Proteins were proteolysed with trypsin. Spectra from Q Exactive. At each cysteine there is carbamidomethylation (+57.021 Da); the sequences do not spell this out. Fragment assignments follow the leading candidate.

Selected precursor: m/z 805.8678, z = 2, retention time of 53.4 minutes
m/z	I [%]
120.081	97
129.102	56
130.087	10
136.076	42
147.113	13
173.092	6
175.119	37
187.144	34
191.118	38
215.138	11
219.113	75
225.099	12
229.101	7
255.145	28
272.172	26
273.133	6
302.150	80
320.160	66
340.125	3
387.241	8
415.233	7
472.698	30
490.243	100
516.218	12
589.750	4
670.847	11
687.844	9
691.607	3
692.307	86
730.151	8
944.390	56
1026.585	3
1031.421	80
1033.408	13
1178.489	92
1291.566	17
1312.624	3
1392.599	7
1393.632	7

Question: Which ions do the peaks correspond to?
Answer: 120.081 is immonium F, 173.092 is internal AT, 175.119 is y1, 187.144 is internal TI-28, 191.118 is a2, 215.138 is internal TI, 219.113 is b2, 225.099 is internal SH, 229.101 is internal MP, 255.145 is y2-17, 272.172 is y2, 302.150 is b3-18, 320.160 is b3, 340.125 is internal SHD, 415.233 is b4-18, 472.698 is y8^2, 490.243 is y4, 516.218 is y9^2, 589.750 is y10^2, 692.307 is y6, 944.390 is y8, 1031.421 is y9, 1178.489 is y10, 1291.566 is y11

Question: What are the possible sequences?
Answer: FATIFSHDSDSMPR
How sure: confident, 99%
Runners-up: none close

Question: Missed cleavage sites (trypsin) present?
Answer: It has none.

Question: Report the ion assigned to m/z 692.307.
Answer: m/z 692.307 is due to y6, that is, the last 6 residues (SDSMPR), charge 1+.

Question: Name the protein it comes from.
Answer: Protein ROOT HAIR DEFECTIVE 3 (RHD3, P93042), residues 547 to 560 (other genes whose proteins hold it: 2).

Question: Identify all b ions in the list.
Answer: b2 and b3.